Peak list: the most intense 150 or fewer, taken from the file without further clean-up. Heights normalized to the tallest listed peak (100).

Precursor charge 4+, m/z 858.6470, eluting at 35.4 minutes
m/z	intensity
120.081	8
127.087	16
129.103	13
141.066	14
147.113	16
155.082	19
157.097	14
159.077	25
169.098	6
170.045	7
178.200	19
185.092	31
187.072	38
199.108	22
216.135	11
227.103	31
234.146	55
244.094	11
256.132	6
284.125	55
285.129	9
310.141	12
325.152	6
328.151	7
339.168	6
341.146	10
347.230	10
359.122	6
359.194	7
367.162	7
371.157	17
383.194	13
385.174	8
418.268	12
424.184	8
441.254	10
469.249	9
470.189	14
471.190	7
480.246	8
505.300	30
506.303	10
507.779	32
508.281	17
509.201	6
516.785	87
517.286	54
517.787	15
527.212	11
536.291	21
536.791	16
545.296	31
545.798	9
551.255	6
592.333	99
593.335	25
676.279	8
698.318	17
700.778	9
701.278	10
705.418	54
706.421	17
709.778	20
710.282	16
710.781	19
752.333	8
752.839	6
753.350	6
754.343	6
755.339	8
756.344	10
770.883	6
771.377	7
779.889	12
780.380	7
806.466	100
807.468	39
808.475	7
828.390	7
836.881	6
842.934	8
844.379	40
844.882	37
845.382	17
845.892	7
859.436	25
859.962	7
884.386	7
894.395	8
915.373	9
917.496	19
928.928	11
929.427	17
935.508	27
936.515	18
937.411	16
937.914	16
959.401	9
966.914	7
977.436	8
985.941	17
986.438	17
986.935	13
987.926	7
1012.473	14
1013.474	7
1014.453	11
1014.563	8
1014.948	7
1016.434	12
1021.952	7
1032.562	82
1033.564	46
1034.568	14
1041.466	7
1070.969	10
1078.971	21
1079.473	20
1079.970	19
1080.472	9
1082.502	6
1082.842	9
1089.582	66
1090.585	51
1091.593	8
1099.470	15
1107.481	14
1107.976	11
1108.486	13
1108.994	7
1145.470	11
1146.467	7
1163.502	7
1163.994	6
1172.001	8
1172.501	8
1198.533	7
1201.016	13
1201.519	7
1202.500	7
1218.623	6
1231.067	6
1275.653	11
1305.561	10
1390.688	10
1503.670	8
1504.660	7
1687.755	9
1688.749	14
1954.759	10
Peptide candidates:
  GEPSPTWESNITEKDSDPADGEGPETLSSALSK - 99%
Formula: C144H223N37O60
Error: +1.5 ppm
Share of listed intensity explained: 73%
Source protein: Histone-lysine N-methyltransferase SETD5 (SETD5, Q9C0A6)
Organism: Homo sapiens
Identified fragments:
147.113: y1
234.146: y2
347.230: y3
418.268: y4
505.300: y5
592.333: y6
705.418: y7
806.466: y8
935.508: y9
1032.562: y10
516.785: y10²⁺
1089.582: y11
545.296: y11²⁺
1218.623: y12
1275.653: y13
779.889: y16²⁺
1082.502: y31³⁺
187.072: b2
284.125: b3
371.157: b4
755.339: b7
884.386: b8
1198.533: b11
937.411: b17²⁺
985.941: b18²⁺
1078.971: b20²⁺
1107.481: b21²⁺
1172.001: b22²⁺
129.103: y1-H2O
216.135: y2-H2O
917.496: y9-H2O
507.779: y10-H2O²⁺
536.291: y11-H2O²⁺
770.883: y16-H2O²⁺
771.377: y16-NH3²⁺
828.390: y17-H2O²⁺
929.427: y19-H2O²⁺
159.077: a2
256.132: a3
127.087: int GP-CO
155.082: int GP
157.097: int PS-CO
169.098: int PA
185.092: int PS
199.108: int PT
227.103: int EP
244.094: int ADG
310.141: int PET-H2O
328.151: int PET
341.146: int PADG
359.122: int DGEG
359.194: int TEK
383.194: int PSPT
385.174: int GPET
470.189: int PADGE
527.212: int PADGEG
698.318: int PSPTWE
285.129: b3 iso1
471.190: int PADGE iso1
506.303: y5 iso1
508.281: y10-H2O²⁺ iso1
517.286: y10²⁺ iso1
517.787: y10²⁺ iso2
536.791: y11-H2O²⁺ iso1
545.798: y11²⁺ iso1
593.335: y6 iso1
706.421: y7 iso1
807.468: y8 iso1
808.475: y8 iso2
936.515: y9 iso1
937.914: b17²⁺ iso1
986.438: b18²⁺ iso1
986.935: b18²⁺ iso2
1033.564: y10 iso1
1034.568: y10 iso2
1079.473: b20²⁺ iso1
1079.970: b20²⁺ iso2
1080.472: b20²⁺ iso3
1082.842: y31³⁺ iso1
1090.585: y11 iso1
1091.593: y11 iso2
1107.976: b21²⁺ iso1
1108.486: b21²⁺ iso2
1108.994: b21²⁺ iso3
1172.501: b22²⁺ iso1

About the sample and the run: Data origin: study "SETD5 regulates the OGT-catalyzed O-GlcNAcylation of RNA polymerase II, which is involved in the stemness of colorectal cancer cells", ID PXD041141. Origin (species): Homo sapiens. Digestion of the proteins employed trypsin. The measurements used Orbitrap Fusion Lumos as the mass spectrometer and HCD for fragmentation.